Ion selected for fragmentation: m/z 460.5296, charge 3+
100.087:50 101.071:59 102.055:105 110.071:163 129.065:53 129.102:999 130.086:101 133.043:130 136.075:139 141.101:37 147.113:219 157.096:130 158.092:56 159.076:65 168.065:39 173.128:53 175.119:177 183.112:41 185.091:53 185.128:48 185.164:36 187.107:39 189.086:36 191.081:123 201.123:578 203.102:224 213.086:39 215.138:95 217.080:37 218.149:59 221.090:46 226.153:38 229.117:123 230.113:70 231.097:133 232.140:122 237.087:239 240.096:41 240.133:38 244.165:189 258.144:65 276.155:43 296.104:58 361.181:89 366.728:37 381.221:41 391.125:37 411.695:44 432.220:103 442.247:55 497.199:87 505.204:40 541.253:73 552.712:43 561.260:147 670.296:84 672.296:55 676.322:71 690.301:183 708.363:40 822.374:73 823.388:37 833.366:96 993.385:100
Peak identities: 102.055 (E immonium), 110.071 (H immonium), 129.102 (a2), 130.086 (y1-NH3), 133.043 (C(cam) immonium), 136.075 (Y immonium), 147.113 (y1), 157.096 (b2), 226.153 (y2-H2O), 240.133 (b3-H2O), 244.165 (y2), 258.144 (b3), 381.221 (y3), 391.125 (TEC(+57.02) internal), 497.199 (y7²⁺), 541.253 (y4), 552.712 (y8-H2O²⁺), 670.296 (y5), 833.366 (y6), 993.385 (y7)
Shortlist: {"GVTEC(+57.02)YEC(+57.02)HPK": "confident"}
Modified residues: carbamidomethylation on C5 and carbamidomethylation on C8
Molecular formula: C57H86N16O20S2
Theoretical neutral mass: 1378.5646 Da
Error: +1.7 ppm
Explained intensity: 43%
Backbone bonds with an ion: 9 of 10

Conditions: organism=Homo sapiens. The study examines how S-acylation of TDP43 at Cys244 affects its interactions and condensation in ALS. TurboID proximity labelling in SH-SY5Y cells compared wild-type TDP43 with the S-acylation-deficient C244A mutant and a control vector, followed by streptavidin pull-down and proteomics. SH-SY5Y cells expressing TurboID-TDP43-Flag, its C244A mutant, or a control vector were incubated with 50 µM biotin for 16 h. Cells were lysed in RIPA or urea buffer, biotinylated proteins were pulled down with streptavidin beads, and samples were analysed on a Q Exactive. Recorded for this sample: strain: SH-SY5Y; material: cells; genotype: TurboID-TDP43 C244A mutant; extract: streptavidin pull-down. The sample was digested using trypsin. Instrument used: Q Exactive. Fragmentation used: HCD.